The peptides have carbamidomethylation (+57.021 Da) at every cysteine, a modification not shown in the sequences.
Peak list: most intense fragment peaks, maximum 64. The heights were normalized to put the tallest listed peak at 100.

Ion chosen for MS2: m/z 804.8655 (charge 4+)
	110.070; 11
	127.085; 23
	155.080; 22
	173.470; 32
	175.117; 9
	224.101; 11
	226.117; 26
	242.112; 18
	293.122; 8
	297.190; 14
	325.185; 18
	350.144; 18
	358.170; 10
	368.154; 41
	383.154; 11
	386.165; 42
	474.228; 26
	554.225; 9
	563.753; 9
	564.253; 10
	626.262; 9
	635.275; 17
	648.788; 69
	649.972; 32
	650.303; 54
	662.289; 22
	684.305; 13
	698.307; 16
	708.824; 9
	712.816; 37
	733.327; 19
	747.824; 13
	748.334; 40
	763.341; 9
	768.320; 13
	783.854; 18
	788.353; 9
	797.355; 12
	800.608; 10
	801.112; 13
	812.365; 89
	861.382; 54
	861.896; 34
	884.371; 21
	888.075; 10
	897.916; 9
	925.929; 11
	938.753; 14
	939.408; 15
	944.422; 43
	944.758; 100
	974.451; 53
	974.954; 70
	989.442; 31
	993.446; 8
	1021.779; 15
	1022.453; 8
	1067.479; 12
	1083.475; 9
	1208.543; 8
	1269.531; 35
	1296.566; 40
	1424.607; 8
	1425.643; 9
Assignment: GPSGSP(ox)GP(ox)DGNKGEPGAVGAAGAP(ox)GHQGAAGMP(ox)GER [likely]
Annotation: imm. H 110.070; a2 127.085; b2 155.080; y1 175.117; b3-18 224.101; PGA internal 226.117; b3 242.112; PGAV internal 325.185; a5 358.170; b5-18 368.154; b5 386.165; y4 474.228; y11^2 563.753; P(ox)GHQGA internal 564.253; b14-18^2 626.262; y13^2 648.788; y22^3 649.972; y22^3+i 650.303; y6 662.289; y14^2 684.305; y15^2 712.816; y7 733.327; b17^2 747.824; y16^2 748.334; y17^2 783.854; b18-18^2 788.353; b18^2 797.355; precursor-17^4 800.608; y18^2 812.365; y9 861.382; y19^2 861.896; y21^2 925.929; y31^3 944.422; y31^3+i 944.758; y22^2 974.451; y22^2+i 974.954; y10 989.442; y24^2 1067.479; b12 1083.475; y27-17^2 1208.543; b14 1269.531; y13 1296.566

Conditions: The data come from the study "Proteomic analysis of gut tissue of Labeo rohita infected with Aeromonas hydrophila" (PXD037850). The analysed material came from Labeo rohita. Recorded for this sample: material: intestine tissue; treatment: vehicle (PBS injection); time: 48 hours post infection. Proteins were proteolysed with trypsin. Instrument = Orbitrap Fusion; fragmentation = HCD.